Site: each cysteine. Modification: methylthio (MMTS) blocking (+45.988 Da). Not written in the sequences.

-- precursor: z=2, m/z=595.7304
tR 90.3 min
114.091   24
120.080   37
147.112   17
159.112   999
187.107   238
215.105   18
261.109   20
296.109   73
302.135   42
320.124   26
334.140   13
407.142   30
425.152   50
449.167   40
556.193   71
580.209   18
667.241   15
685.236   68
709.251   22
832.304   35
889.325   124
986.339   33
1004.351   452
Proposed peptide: SVDGFEMECK - 0.99
PTMs: only the fixed ones
Formula: C48H75N11O18S3
Theoretical neutral mass: 1189.4454 Da
Error: +0.7 ppm
Bonds covered: 8 of 9
From protein: CVNH domain-containing protein (HPBE_LOCUS6989, A0A3P7X8M9)
Protein's organism: Heligmosomoides polygyrus
Observed mass: 1189.446 Da
Annotation: [(120.080, "immonium F"), (147.112, "y(1)"), (159.112, "a(2)"), (187.107, "b(2)"), (215.105, "int. VD"), (296.109, "y(2)"), (302.135, "b(3)"), (320.124, "int. DGF"), (334.140, "int. GFE"), (407.142, "y(3)-H2O"), (425.152, "y(3)"), (449.167, "int. DGFE"), (556.193, "y(4)"), (685.236, "y(5)"), (832.304, "y(6)"), (889.325, "y(7)"), (986.339, "y(8)-H2O"), (1004.351, "y(8)")]

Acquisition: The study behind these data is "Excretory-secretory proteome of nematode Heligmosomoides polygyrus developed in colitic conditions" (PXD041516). Organism(s): Heligmosomoides polygyrus bakeri. Recorded for this sample: material: excretory-secretory products; time: L4 stage (6 days post infection). The digesting enzyme was trypsin. Measurements were performed with LTQ Orbitrap Elite as the instrument.